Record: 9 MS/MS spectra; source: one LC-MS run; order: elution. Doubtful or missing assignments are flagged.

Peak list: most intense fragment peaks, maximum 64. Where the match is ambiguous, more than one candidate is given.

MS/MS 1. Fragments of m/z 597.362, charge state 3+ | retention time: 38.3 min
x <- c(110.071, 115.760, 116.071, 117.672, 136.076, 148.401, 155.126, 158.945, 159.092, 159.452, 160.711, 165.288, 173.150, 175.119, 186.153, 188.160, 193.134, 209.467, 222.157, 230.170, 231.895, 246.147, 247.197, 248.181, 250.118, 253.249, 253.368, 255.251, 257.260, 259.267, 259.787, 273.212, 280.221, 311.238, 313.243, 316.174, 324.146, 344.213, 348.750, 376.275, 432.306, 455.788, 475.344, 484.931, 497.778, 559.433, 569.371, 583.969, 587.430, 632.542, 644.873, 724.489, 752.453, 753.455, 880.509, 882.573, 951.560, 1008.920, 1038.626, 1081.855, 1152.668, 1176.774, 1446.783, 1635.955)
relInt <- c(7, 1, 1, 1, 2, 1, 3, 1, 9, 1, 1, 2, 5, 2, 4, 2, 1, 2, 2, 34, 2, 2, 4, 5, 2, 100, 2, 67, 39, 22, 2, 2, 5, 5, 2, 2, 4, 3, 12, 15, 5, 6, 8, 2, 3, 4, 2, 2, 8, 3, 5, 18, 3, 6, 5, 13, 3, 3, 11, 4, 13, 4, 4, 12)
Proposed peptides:
1. [TMT6plex]-K[TMT6plex]HWQNYVK[TMT6plex] [near certain]
Modified residues: a TMT 6/10/11-plex tag on the N-terminus, a TMT 6/10/11-plex tag on K1 and a TMT 6/10/11-plex tag on K8 | Calculated monoisotopic mass: 1789.0608 Da | Precursor neutral mass: 1789.064 Da
Annotation: 110.071 (Imm-H), 136.076 (Imm-Y), 159.092 (Imm-W), 230.170 (whole tag), 376.275 (y1+), 455.788 (b3++), 475.344 (y2+), 559.433 (a1+), 587.430 (b1+), 724.489 (b2+), 752.453 (y4+), 880.509 (y5+), 882.573 (a3+), 1038.626 (b4+), 1152.668 (b5+)

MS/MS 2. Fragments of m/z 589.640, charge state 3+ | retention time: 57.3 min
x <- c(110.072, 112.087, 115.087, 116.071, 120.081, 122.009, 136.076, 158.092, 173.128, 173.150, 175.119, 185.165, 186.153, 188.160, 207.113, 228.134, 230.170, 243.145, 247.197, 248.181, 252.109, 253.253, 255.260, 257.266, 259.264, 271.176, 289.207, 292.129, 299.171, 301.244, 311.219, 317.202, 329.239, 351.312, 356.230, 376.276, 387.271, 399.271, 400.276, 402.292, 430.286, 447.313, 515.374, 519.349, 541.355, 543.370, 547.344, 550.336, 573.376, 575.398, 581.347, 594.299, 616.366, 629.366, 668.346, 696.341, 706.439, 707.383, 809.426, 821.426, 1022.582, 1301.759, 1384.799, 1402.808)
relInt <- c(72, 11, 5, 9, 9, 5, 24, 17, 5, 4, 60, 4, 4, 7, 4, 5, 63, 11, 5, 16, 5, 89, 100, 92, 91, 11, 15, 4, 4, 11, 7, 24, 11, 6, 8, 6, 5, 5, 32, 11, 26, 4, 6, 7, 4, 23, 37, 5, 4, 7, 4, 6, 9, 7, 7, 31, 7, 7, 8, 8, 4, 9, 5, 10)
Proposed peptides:
1. [+229.1629]-VAFC[+45.9877]IHNIAYQGR [very likely]
Precursor neutral mass: 1765.898 Da
Annotation: 110.072 (Imm-H), 112.087 (Imm-R-NH3), 120.081 (Imm-F), 136.076 (Imm-Y), 158.092 (y1-NH3+), 175.119 (y1+), 230.170 (whole tag), 299.171 (int. NIA), 301.244 (a1+), 329.239 (b1+), 400.276 (b2+), 519.349 (a3+), 547.344 (b3+), 594.299 (y5+), 668.346 (a4+), 696.341 (b4+), 707.383 (y6+), 809.426 (b5+), 821.426 (y7+)

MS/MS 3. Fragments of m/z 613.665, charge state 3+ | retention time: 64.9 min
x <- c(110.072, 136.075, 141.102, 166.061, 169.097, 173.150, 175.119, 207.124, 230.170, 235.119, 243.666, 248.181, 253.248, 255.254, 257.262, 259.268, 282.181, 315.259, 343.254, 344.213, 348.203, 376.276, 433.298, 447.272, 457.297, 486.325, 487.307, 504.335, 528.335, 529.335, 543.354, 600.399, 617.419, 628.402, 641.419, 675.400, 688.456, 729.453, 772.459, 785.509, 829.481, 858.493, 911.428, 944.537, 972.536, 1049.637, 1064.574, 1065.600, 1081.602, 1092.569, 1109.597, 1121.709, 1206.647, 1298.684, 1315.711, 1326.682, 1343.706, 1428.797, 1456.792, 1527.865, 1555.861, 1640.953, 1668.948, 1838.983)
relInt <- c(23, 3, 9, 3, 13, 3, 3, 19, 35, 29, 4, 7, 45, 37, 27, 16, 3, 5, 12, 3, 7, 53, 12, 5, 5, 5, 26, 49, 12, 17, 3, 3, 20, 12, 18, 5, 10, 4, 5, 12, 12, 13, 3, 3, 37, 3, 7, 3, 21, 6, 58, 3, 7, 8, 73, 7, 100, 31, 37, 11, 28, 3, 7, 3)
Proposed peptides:
1. [+229.1629]-NLALMGVSC[+45.9877]GGQGK[+229.1629] [very likely]
Precursor neutral mass: 1837.973 Da
Annotation: 230.170 (whole tag), 344.213 (b1+), 376.276 (y1+), 433.298 (y2+), 457.297 (b2+), 528.335 (b3+), 641.419 (b4+), 675.400 (y5+), 772.459 (b5+), 829.481 (b6+), 911.428 (y7+)
Looks chimeric with: [TMT6plex]-LWVTENHPHLVLPALQK[TMT6plex], charge 4, m/z 614.12; its peaks: 504.335 (y2+), 529.335 (b2+), 617.419 (y3+), 628.402 (b3+), 688.456 (y4+), 729.453 (b4+), 785.509 (y5+), 858.493 (b5+), 972.536 (b6+), 1109.597 (b7+), 1206.647 (b8+), 1343.706 (b9+), 1456.792 (b10+), 1555.861 (b11+), 1668.948 (b12+)

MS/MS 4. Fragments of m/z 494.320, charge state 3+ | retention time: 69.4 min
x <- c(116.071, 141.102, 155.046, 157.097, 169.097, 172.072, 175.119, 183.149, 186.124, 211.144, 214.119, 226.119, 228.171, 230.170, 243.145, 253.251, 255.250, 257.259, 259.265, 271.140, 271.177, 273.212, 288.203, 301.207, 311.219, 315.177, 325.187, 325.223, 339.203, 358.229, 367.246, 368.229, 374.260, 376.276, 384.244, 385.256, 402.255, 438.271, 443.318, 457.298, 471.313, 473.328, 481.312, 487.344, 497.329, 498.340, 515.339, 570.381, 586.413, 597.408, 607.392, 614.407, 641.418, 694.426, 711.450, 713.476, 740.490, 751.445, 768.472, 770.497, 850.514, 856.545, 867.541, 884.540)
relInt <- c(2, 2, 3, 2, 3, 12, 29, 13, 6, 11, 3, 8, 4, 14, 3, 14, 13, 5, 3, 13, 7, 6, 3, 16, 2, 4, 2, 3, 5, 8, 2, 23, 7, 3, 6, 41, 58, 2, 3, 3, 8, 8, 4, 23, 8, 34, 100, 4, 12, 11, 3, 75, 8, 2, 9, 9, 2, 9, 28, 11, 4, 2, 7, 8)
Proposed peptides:
1. [TMT6plex]-ATLVVGNVLPLR [near certain]
Modified residues: a TMT 6/10/11-plex tag on the N-terminus | Calculated monoisotopic mass: 1479.9340 Da | Precursor neutral mass: 1479.938 Da
Annotation: 157.097 (int. VG), 172.072 (int. GN), 175.119 (y1+), 183.149 (int. LP-CO), 186.124 (int. NV-CO), 211.144 (int. LP), 214.119 (int. NV), 230.170 (whole tag), 271.140 (int. VGN), 271.177 (y2-NH3+), 273.212 (a1+), 288.203 (y2+), 301.207 (b1+), 367.246 (y3-H2O+), 368.229 (y3-NH3+), 374.260 (a2+), 384.244 (b2-H2O+), 385.256 (y3+), 402.255 (b2+), 481.312 (y4-NH3+), 487.344 (a3+), 497.329 (b3-H2O+), 498.340 (y4+), 515.339 (b3+), 586.413 (a4+), 597.408 (y5+), 614.407 (b4+), 694.426 (y6-NH3+), 711.450 (y6+), 713.476 (b5+), 751.445 (y7-NH3+), 768.472 (y7+), 770.497 (b6+), 850.514 (y8-NH3+), 856.545 (a7+), 867.541 (y8+), 884.540 (b7+)

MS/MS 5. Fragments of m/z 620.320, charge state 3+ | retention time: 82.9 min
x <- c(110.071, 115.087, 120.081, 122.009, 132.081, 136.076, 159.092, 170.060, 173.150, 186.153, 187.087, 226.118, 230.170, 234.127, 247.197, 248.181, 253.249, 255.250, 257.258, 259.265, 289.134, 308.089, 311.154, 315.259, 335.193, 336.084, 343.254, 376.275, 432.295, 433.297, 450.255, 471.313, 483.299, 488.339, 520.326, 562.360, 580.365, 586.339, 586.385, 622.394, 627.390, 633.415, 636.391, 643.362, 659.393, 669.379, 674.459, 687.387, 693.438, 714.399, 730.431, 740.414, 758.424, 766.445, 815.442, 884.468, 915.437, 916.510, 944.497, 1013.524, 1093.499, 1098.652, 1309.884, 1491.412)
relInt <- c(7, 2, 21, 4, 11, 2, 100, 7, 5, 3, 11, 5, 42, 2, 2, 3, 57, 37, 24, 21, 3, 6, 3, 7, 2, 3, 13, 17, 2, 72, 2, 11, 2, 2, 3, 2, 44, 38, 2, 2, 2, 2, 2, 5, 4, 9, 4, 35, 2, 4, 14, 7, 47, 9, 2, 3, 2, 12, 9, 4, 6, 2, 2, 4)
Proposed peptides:
1. [+229.1629]-IQDTAWC[+45.9877]WFGK[+229.1629] [toss-up]
2. [+229.1629]-LQDTAWC[+45.9877]WFGK[+229.1629] [toss-up]
These differ only by I and L, which have the same mass.
Precursor neutral mass: 1857.938 Da
Annotation, taking the likeliest candidate: 120.081 (Imm-F), 159.092 (Imm-W), 230.170 (whole tag), 308.089 (int. WC[+45.9877]-CO), 315.259 (a1+), 336.084 (int. WC[+45.9877]), 343.254 (b1+), 376.275 (y1+), 433.297 (y2+), 471.313 (b2+), 580.365 (y3+), 586.339 (b3+), 659.393 (a4+), 669.379 (b4-H2O+), 687.387 (b4+), 730.431 (a5+), 740.414 (b5-H2O+), 758.424 (b5+), 766.445 (y4+), 915.437 (y5+), 916.510 (a6+), 944.497 (b6+), 1093.499 (b7+)

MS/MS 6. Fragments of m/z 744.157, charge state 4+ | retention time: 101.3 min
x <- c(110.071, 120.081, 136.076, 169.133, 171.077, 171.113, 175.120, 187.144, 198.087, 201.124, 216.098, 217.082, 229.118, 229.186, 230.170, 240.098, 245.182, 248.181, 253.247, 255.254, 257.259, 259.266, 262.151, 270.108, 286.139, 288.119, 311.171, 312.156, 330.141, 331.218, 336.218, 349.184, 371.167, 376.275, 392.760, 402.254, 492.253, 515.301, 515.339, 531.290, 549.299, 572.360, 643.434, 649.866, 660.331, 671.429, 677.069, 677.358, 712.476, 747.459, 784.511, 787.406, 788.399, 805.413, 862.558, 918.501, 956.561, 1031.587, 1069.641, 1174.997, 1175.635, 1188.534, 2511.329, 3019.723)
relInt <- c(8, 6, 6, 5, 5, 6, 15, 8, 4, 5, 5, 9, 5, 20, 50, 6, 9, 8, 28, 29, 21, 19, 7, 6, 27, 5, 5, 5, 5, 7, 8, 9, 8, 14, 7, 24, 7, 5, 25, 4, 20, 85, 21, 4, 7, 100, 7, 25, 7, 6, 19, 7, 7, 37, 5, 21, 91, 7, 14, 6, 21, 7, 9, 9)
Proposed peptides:
1. [TMT6plex]-TAIGVLGDLADTLGSNAGSLIQQSLSSR [near certain]
Modified residues: a TMT 6/10/11-plex tag on the N-terminus | Calculated monoisotopic mass: 2972.5981 Da | Precursor neutral mass: 2972.599 Da
Annotation: 171.113 (int. IG), 175.120 (y1+), 198.087 (int. QS-H2O), 201.124 (int. SL), 216.098 (int. QS), 217.082 (int. DT), 229.118 (int. DL), 230.170 (whole tag), 262.151 (y2+), 270.108 (int. ADT-H2O), 286.139 (int. LGD), 288.119 (int. ADT), 330.141 (int. GSNA), 331.218 (b1+), 349.184 (y3+), 402.254 (b2+), 515.339 (b3+), 531.290 (y5-H2O+), 549.299 (y5+), 572.360 (b4+), 643.434 (a5+), 660.331 (y6-NH3+), 671.429 (b5+), 677.358 (y6+), 784.511 (b6+), 787.406 (y7-H2O+), 805.413 (y7+), 918.501 (y8+), 956.561 (b8+), 1031.587 (y9+), 1069.641 (b9+), 1175.635 (y11+)

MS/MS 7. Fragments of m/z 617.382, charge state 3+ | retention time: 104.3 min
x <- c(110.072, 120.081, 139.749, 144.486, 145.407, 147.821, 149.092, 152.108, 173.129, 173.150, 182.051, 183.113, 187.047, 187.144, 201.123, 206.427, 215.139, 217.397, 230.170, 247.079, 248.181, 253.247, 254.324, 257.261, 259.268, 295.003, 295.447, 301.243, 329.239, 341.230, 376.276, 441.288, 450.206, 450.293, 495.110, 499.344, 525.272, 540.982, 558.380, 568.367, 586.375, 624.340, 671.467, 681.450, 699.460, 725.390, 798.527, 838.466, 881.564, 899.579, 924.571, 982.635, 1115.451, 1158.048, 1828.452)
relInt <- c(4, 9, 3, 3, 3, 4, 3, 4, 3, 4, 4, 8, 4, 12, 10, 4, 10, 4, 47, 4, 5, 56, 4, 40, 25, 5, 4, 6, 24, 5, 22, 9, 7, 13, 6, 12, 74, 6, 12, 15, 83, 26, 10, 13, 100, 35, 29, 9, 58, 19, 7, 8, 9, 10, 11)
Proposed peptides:
1. [+229.1629]-VIGSLVTLLTVC[+45.9877]K[+229.1629] [very likely]
Precursor neutral mass: 1849.124 Da
Annotation: 173.129 (int. SL-CO), 183.113 (int. SL-H2O), 187.144 (int. TL-CO), 201.123 (int. SL), 215.139 (int. TL), 230.170 (whole tag), 301.243 (a1+), 329.239 (b1+), 376.276 (y1+), 499.344 (b3+), 525.272 (y2+), 558.380 (a4+), 568.367 (b4-H2O+), 586.375 (b4+), 624.340 (y3+), 671.467 (a5+), 681.450 (b5-H2O+), 699.460 (b5+), 725.390 (y4+), 798.527 (b6+), 838.466 (y5+), 881.564 (b7-H2O+), 899.579 (b7+)

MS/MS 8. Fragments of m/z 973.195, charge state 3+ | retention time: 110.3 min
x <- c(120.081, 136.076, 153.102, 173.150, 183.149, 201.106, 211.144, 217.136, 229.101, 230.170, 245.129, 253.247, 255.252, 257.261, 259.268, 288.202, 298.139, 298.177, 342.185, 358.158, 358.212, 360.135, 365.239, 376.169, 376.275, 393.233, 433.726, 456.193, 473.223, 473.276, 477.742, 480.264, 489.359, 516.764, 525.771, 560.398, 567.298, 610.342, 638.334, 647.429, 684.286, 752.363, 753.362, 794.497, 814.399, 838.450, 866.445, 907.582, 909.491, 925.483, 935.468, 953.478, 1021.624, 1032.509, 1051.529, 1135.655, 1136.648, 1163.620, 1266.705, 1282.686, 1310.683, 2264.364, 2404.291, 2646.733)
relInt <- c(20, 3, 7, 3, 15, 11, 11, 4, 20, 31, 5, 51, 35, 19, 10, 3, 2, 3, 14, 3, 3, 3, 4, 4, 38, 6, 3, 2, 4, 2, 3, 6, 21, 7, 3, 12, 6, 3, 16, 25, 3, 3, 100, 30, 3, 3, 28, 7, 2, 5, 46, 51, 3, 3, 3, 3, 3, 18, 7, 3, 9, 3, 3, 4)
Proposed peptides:
1. [TMT6plex]-YSSADISPIFPMLMNNLFSALK[TMT6plex] [near certain]
Modified residues: a TMT 6/10/11-plex tag on the N-terminus and a TMT 6/10/11-plex tag on K22 | Calculated monoisotopic mass: 2916.5535 Da | Precursor neutral mass: 2916.563 Da
Annotation: 120.081 (Imm-F), 136.076 (Imm-Y), 183.149 (int. PI-CO), 201.106 (int. PM-CO), 211.144 (int. PI), 229.101 (int. PM), 230.170 (whole tag), 245.129 (int. FP), 298.177 (int. ISP), 342.185 (int. PML), 358.212 (int. PIF), 360.135 (int. MNN), 365.239 (a1+), 376.169 (int. FPM), 376.275 (y1+), 393.233 (b1+), 473.223 (int. PMLM), 480.264 (b2+), 489.359 (y2+), 560.398 (y3+), 567.298 (b3+), 610.342 (a4+), 638.334 (b4+), 647.429 (y4+), 753.362 (b5+), 794.497 (y5+), 838.450 (a6+), 866.445 (b6+), 907.582 (y6+), 925.483 (a7+), 935.468 (b7-H2O+), 953.478 (b7+), 1021.624 (y7+), 1163.620 (b9+), 1266.705 (y9+), 1282.686 (a10+), 1310.683 (b10+)

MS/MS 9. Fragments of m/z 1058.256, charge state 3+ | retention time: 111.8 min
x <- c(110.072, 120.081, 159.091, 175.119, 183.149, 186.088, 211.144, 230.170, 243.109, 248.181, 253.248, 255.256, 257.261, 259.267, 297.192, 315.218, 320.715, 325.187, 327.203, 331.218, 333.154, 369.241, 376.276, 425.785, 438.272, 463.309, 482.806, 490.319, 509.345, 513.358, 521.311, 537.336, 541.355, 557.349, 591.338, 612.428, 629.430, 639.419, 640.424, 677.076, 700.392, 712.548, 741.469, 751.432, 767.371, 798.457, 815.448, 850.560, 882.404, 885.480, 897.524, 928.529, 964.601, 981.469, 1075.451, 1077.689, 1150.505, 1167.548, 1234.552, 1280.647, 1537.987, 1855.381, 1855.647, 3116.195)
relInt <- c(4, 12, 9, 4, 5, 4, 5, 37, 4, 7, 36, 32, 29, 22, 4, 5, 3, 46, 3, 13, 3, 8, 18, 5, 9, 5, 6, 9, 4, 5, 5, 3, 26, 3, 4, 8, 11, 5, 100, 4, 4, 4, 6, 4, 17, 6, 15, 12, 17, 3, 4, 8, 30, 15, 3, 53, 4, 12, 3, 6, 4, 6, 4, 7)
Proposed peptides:
1. [+229.1629]-TPLVPLNLVVDLGGQFLWVDC[+45.9877]QNK[+229.1629] [very likely]
Precursor neutral mass: 3171.746 Da
Annotation: 120.081 (Imm-F), 159.091 (Imm-W), 183.149 (int. PL-CO), 186.088 (int. GQ), 211.144 (int. PL), 230.170 (whole tag), 243.109 (int. QN), 325.187 (int. PLN), 327.203 (int. NLV), 331.218 (b1+), 333.154 (int. GQF), 376.276 (y1+), 438.272 (int. PLNL), 490.319 (y2+), 513.358 (a3+), 537.336 (int. PLNLV), 541.355 (b3+), 612.428 (a4+), 640.424 (b4+), 767.371 (y4+), 850.560 (b6+), 882.404 (y5+), 964.601 (b7+), 981.469 (y6+), 1077.689 (b8+), 1167.548 (y7+)

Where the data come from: The sample was obtained from Lathyrus oleraceus subsp. oleraceus. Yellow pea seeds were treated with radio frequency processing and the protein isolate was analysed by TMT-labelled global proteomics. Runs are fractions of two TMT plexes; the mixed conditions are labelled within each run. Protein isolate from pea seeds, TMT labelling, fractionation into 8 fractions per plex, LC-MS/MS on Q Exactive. The sample: material: seed protein isolate. Proteins were subjected to digestion with trypsin. Mass spectrometer used: Q Exactive.